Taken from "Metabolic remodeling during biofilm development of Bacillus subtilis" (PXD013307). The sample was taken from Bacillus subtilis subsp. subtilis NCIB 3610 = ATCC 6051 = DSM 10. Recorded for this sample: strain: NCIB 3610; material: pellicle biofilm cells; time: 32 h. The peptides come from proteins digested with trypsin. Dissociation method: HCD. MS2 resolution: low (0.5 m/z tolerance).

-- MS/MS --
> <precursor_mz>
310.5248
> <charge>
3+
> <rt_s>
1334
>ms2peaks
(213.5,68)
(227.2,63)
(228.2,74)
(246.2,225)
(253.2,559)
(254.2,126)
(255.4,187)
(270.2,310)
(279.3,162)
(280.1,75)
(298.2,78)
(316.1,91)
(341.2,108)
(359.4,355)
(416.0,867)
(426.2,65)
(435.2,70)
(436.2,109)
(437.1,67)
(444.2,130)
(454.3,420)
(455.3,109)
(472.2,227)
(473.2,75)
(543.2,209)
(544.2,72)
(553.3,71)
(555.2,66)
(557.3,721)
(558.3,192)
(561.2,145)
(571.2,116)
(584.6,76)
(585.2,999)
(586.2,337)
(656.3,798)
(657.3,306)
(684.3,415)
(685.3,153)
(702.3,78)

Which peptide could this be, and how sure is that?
{"VIRPSMVK": 0.99}

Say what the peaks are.
- y2, 246.2
- y5, 561.2
- y6^2, 359.4
- y7^2, 416.0
- b5, 553.3
- b6, 684.3
- y2-H2O, 228.2
- a3, 341.2
- b6 isotope, 685.3